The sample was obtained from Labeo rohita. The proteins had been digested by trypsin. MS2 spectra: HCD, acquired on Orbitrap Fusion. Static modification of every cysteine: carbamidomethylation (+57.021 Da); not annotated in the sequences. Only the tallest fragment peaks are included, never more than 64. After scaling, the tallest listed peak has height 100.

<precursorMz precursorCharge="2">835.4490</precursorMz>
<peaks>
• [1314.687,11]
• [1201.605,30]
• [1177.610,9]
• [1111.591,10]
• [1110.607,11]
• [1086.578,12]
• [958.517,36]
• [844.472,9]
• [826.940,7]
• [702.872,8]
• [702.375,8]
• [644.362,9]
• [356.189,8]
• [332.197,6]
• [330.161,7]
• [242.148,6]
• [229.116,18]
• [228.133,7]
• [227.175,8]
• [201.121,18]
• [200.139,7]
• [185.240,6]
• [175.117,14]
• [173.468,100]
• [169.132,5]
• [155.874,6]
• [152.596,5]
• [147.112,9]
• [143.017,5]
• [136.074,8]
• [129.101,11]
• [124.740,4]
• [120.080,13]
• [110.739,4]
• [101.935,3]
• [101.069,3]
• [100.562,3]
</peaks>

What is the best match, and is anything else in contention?
- AGINLDQNTVQDIIR - firm, 99%

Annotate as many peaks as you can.
958.517 is y8 | 1201.605 is y10 | 175.117 is y1 | 1086.578 is y9 | 1314.687 is y11 | 844.472 is y7 | 644.362 is y5 | 356.189 is b4 | 242.148 is b3 | 101.069 is a2

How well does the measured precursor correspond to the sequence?
Calc. m/z 835.4470, error +2.4 ppm.

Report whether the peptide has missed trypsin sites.
Missed cleavages: none.

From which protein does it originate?
COMM domain-containing protein 6 (ROHU_034483, A0A498L497), residues 55 to 69.

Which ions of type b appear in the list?
b3 and b4.